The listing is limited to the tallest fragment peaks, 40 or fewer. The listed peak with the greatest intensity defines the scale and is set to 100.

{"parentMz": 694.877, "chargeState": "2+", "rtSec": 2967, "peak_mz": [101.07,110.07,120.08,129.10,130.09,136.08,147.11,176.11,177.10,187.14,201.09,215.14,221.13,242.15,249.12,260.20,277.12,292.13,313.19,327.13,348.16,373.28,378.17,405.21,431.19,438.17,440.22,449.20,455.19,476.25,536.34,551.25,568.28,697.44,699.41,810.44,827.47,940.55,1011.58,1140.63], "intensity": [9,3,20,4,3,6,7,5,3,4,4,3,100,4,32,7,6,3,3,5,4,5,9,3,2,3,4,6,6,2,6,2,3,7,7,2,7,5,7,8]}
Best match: TFEAIQYYLLK [99%]
Chemical formula: C68H101N13O18 | Explained intensity: 90% | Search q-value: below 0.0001 | Observed mass: 1387.739 Da
What each peak is: 101.07: immonium Q, 120.08: immonium F, 129.10: y1-H2O, 130.09: y1-NH3, 136.08: immonium Y, 147.11: y1, 201.09: int(EA), 221.13: a2, 242.15: int(IQ), 249.12: b2, 260.20: y2, 277.12: int(FE), 292.13: int(QY), 313.19: int(AIQ), 327.13: int(YY), 348.16: int(FEA), 373.28: y3, 378.17: b3, 405.21: int(IQY), 431.19: b4-H2O, 440.22: int(YYL), 449.20: b4, 455.19: int(QYY), 476.25: int(AIQY), 536.34: y4, 699.41: y5, 810.44: y6-NH3, 827.47: y6, 940.55: y7, 1011.58: y8, 1140.63: y9

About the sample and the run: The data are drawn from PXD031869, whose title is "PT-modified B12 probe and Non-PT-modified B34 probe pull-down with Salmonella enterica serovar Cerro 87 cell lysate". Sample: Salmonella enterica subsp. enterica serovar Cerro. Conditions of this sample: strain: Cerro 87; material: cell lysate pull-down; medium: LB; treatment: PT-modified DNA probe B12 pull-down. Proteins were digested with trypsin. MS used: Q Exactive.